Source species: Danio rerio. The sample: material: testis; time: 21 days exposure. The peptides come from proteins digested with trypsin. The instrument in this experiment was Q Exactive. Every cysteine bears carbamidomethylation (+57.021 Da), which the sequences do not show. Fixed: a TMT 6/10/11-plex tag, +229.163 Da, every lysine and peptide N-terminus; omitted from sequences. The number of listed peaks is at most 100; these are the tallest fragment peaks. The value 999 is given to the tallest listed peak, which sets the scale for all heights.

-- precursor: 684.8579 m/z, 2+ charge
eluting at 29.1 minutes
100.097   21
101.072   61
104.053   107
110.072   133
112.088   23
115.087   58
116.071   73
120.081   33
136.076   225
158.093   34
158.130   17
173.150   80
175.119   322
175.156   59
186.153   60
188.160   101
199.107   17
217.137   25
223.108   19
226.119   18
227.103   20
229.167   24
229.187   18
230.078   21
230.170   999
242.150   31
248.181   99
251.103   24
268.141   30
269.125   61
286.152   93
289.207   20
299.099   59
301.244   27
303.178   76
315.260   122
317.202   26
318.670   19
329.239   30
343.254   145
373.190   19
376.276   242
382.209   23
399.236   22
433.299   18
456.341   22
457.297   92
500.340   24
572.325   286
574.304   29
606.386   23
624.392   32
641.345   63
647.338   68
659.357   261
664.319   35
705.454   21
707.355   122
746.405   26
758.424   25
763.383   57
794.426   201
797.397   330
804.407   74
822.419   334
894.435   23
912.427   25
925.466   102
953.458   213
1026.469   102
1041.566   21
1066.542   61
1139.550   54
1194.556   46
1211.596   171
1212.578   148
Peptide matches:
1) LNDSYMLQR (secure)
Modified residues: only the fixed ones
Molecular formula: C56[13C]4H98N15[15N]O18S
Theoretical neutral mass: 1367.7070 Da
Matched intensity: 66%
Cleavages seen: 8 of 8
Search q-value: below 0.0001
From protein: Spectrin alpha chain, non-erythrocytic 1 (sptan1, A0A8M9PQF2)
Organism: Danio rerio
Measured neutral mass: 1367.701 Da
Stretches of unproven order: none
Peak assignments: y1 +R 175.119; y2 +Q 303.178; y6 797.397; y7 +D 912.427; y8 +N 1026.469; b1 +L 343.254; b2 +N 457.297; b3 +D 572.325; b4 +S 659.357; b5 +Y 822.419; b6 +M 953.458; b7 +L 1066.542; y1-NH3 158.093; y2-NH3 286.152; y3-NH3 399.236; b4-H2O 641.345; b5-H2O 804.407; a1 315.260; a5 794.426; a6 925.466; int. SY-CO 223.108; int. ND 230.078; int. LQ 242.150; int. SY 251.103; int. MLQ 373.190; imm(Q) 101.072; imm(M) 104.053; imm(R-NH3) 112.088; imm(Y) 136.076; cleaved tag 230.170